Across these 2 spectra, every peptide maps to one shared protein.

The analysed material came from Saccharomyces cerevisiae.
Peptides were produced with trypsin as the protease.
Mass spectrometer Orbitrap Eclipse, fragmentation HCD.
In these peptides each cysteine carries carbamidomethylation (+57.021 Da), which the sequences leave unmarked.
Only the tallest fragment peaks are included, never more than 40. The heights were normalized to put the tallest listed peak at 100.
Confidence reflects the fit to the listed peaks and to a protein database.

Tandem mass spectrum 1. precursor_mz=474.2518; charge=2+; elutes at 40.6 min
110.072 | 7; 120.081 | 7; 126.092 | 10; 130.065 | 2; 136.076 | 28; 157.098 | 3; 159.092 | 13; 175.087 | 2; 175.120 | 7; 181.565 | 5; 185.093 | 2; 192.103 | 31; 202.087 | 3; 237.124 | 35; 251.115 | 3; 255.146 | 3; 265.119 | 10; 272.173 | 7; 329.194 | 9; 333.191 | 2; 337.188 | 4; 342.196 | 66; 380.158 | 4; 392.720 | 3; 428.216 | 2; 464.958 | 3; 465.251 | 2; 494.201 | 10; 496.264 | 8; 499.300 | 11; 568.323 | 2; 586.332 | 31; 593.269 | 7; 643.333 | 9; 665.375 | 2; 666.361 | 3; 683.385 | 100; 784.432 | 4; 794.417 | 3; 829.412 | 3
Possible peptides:
* YTPSK[+42.0106]GPR (high, 99%)
Ion assignments: 126.09: K(ac)-17 immonium; 136.08: Y immonium; 157.10: internal PS-28; 175.12: y1; 185.09: internal PS; 237.12: a2; 255.15: y2-17; 265.12: b2; 272.17: y2; 329.19: y3; 333.19: y6-18^2+; 342.20: y6^2+; 392.72: y7^2+; 465.25: precursor-18^2+; 499.30: y4; 568.32: y5-18; 586.33: y5; 665.38: y6-18; 666.36: y6-17; 683.39: y6; 784.43: y7

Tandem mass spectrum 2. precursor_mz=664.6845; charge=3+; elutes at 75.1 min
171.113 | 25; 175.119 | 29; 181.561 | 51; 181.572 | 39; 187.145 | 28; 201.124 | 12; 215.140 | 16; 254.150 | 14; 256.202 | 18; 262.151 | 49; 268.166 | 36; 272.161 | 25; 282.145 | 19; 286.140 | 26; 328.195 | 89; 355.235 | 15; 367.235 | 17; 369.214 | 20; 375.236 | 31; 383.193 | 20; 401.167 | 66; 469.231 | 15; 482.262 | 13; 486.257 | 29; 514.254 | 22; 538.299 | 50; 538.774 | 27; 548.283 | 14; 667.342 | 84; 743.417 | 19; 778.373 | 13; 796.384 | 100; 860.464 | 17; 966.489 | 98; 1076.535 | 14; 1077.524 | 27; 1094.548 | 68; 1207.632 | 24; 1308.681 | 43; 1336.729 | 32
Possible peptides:
* GLDDIGITLQK[+42.0106]EEYISR (high, 99%)
Ion assignments: 171.11: b2; 175.12: y1; 187.15: internal IT-28; 201.12: internal IS; 215.14: internal IT; 254.15: internal GIT-18; 262.15: y2; 272.16: internal GIT; 286.14: b3; 375.24: y3; 401.17: b4; 486.26: a5; 514.25: b5; 538.30: y4; 538.77: y8-18^2+; 667.34: y5; 778.37: y6-18; 796.38: y6; 966.49: y7; 1076.54: y8-18; 1077.52: y8-17; 1094.55: y8; 1207.63: y9; 1308.68: y10

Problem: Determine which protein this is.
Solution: 3-isopropylmalate dehydratase (LEU1, P07264).

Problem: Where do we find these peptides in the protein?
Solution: YTPSKGPR (3-10), GLDDIGITLQKEEYISR (722-738).

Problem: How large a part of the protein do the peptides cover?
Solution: They account for 25 of the protein's 779 residues (3%).